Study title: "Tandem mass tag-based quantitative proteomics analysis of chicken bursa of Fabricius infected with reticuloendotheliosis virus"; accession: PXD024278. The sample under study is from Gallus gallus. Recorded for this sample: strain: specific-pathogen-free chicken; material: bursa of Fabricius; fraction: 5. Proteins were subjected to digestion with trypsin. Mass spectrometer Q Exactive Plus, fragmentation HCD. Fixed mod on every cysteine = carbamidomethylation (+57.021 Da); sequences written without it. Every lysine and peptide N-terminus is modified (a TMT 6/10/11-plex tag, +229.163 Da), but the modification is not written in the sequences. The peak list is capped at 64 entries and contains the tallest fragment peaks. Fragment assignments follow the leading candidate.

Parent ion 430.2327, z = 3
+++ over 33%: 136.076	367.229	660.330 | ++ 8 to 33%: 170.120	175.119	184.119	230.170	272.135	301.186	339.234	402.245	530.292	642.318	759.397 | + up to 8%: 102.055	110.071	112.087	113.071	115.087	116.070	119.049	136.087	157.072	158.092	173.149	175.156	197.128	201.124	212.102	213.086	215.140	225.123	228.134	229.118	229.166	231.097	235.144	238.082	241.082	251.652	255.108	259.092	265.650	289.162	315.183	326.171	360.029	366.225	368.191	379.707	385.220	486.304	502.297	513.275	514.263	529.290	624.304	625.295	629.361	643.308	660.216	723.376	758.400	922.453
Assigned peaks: imm E 102.055; imm H 110.071; imm R-NH3 112.087; imm Y 136.076; y1-NH3 158.092; y1 175.119; b1^2 184.119; internal-VE-CO 201.124; internal-LN 228.134; internal-VE 229.118; tag ion 230.170; internal-EE-CO 231.097; internal-EE-H2O 241.082; internal-EE 259.092; b2^2 265.650; y2-NH3 272.135; y2 289.162; b3^2 315.183; a1 339.234; b1 367.229; b4^2 379.707; y3-NH3 385.220; y3 402.245; a2 502.297; y4-H2O 513.275; y4-NH3 514.263; b2 530.292; b3 629.361; y5-H2O 642.318; y5-NH3 643.308; y5 660.330; b4 758.400; y6 759.397; y7 922.453
ID: HYVEELNR, 0.99
Theoretical neutral mass: 1287.6774 Da; Bond coverage: 7 of 7; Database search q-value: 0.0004; Species: Gallus gallus; Order not shown by the fragments: none